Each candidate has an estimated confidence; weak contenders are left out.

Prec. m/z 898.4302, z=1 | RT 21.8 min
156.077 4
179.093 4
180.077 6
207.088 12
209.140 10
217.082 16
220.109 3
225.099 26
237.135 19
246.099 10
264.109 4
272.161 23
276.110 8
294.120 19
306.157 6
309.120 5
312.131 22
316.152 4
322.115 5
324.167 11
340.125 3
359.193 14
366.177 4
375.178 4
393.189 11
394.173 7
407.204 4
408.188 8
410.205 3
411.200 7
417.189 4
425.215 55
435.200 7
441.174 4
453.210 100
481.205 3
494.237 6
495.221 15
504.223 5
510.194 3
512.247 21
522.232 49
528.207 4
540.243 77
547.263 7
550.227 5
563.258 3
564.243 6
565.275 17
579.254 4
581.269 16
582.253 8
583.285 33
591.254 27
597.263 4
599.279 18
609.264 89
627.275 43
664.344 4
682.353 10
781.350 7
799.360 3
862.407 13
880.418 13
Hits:
* SEVHSSPGV (confidence 99%)
Molecular formula: C37H59N11O15
Calculated monoisotopic mass: 897.4192 Da
Precursor error: +4.1 ppm
Source protein: Necdin (NDN, Q99608)
Location: 20-28
Protein's organism: Homo sapiens
Observed mass: 897.423 Da
Matched peaks: y3 (272.16); y4 (359.19); y6 (583.29); y7 (682.35); b2 (217.08); b3 (316.15); b4 (453.21); b5 (540.24); b6 (627.28); b8 (781.35); y6-H2O (565.28); y7-H2O (664.34); b4-H2O (435.20); b5-H2O (522.23); b6-H2O (609.26); a4 (425.22); a5 (512.25); a6 (599.28); precursor-H2O (880.42); internal HS-H2O (207.09); internal VH-CO (209.14); internal HS (225.10); internal VH (237.14); internal HSS-H2O (294.12); internal VHS-H2O (306.16); internal HSS (312.13); internal VHS (324.17); internal EVH (366.18); internal VHSS (411.20)

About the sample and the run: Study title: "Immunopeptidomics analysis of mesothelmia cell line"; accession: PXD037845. Organism: Homo sapiens. Data were acquired on peptides that had not been treated with a protease. Instrument for these spectra: Orbitrap Fusion.